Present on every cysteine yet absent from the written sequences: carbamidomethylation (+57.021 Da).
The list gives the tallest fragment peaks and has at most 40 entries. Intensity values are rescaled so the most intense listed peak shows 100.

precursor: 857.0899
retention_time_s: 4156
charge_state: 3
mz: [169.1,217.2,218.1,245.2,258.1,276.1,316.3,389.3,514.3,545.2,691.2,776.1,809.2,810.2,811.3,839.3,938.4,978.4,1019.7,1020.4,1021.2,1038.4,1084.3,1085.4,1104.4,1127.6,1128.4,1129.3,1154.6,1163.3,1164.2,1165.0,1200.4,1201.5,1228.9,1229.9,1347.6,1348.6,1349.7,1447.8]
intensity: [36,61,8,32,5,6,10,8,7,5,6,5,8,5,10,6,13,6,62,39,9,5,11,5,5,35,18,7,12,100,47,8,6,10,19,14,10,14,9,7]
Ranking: {"LMASEPLDEHVFYVETYGVIEK": "99%"}
Mods: none | Elemental formula: C118H177N25O37S | Calculated mass: 2568.2458 Da | Intensity explained: 65% | Bonds covered: 12 of 21 | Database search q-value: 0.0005
Ions assigned: a2 = 217.2, b2 = 245.2, y2-H2O = 258.1, y2 = 276.1, b3 = 316.3, y3 = 389.3, b5-H2O = 514.3, y5 = 545.2, y6-NH3 = 691.2, y7 = 809.2, b8-H2O = 839.3, y8 = 938.4, y17++ = 1019.7, y9-NH3 = 1020.4, y18++ = 1084.3, y19++ = 1127.6, y20++ = 1163.3, y10 = 1200.4, y21++ = 1228.9, y11 = 1347.6

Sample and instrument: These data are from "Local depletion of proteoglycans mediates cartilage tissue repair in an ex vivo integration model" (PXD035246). Sample species: Sus scrofa domesticus. The sample: material: articular cartilage explant; medium: SILAC DMEM with 10% dialyzed FBS, heavy arginine and lysine. The proteins underwent trypsin digestion. Measured on Orbitrap Fusion Lumos (HCD). Expect fragment mass errors of up to 0.5 m/z.